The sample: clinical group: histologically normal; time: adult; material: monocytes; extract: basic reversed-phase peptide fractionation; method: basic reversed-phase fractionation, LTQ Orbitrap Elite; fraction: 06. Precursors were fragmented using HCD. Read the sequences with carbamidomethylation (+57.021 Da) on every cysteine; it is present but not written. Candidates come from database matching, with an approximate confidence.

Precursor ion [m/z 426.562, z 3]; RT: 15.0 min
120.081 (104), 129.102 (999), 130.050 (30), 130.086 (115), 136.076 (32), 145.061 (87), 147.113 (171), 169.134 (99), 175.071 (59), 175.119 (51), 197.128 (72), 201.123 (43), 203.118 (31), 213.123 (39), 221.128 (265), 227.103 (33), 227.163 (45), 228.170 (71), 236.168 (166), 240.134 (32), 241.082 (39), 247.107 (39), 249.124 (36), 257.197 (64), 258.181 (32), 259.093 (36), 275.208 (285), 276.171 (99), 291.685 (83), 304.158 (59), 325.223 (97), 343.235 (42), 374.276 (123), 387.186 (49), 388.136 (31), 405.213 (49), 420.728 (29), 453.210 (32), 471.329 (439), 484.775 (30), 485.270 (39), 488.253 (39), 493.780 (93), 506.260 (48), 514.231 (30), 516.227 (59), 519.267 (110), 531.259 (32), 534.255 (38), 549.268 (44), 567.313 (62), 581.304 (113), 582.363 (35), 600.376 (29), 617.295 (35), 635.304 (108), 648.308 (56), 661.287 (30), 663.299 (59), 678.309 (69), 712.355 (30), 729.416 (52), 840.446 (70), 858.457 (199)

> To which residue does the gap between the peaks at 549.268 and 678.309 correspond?
Difference 129.041, in line with glutamate (E) (residue mass 129.043).

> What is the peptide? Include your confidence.
1. [Carbamyl]-TFKEEEPVKK, probability 99%

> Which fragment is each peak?
147.113  y1
275.208  y2
374.276  y3
471.329  y4
236.168  y4^2
600.376  y5
729.416  y6
858.457  y7
493.780  y8^2
567.313  y9^2
145.061  b1
549.268  b4
678.309  b5
129.102  y1-18
130.086  y1-17
257.197  y2-18
258.181  y2-17
582.363  y5-18
291.685  y5-18^2
840.446  y7-18
420.728  y7-18^2
484.775  y8-18^2
485.270  y8-17^2
531.259  b4-18
661.287  b5-17
169.134  internal PV-28
197.128  internal PV
227.103  internal EP
228.170  internal VK
241.082  internal EE-18
259.093  internal EE
276.171  internal FK
325.223  internal PVK
387.186  internal KEE
388.136  internal EEE
405.213  internal FKE
516.227  internal KEEE
534.255  internal FKEE
120.081  imm F

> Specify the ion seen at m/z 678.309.
At m/z 678.309 the ion is b5, which denotes the first 5 residues (TFKEE), charge 1+.